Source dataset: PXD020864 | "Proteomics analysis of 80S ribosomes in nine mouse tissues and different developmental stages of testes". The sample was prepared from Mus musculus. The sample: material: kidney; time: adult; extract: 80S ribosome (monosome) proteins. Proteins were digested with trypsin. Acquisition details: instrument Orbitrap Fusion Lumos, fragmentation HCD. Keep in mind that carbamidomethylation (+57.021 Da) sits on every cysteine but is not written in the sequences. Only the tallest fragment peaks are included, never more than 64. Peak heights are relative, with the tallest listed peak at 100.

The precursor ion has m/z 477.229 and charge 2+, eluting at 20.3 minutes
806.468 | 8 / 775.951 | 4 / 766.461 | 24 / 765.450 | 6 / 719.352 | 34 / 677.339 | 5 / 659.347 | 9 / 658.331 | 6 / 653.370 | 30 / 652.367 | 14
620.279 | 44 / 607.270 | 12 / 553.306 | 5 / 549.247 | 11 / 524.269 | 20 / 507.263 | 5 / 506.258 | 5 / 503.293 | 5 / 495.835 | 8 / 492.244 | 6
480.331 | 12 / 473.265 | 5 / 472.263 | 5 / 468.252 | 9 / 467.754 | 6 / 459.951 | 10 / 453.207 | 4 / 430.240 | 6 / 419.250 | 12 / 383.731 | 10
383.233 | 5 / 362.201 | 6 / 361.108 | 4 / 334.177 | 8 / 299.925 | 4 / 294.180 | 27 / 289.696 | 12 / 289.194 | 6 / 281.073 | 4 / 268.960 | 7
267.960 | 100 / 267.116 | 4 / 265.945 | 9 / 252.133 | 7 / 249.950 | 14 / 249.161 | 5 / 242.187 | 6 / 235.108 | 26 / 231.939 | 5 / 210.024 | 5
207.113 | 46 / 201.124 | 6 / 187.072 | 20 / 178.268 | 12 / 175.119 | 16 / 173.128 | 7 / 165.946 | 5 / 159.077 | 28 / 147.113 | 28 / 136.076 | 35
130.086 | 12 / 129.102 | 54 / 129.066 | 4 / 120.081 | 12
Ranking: {"AYVAMNER": "95%"}
Mods: none
Calculated monoisotopic mass: 952.4437 Da
Explained intensity: 25%
From protein: UPF0449 protein C19orf25 homolog (Q9D7E4)
Residues: 68-75
Measured neutral mass: 952.443 Da
Peak labels: {"207.11": "a2", "620.28": "y5", "136.08": "imm. Y", "719.35": "y6", "235.11": "b2", "175.12": "y1", "549.25": "y4", "334.18": "b3"}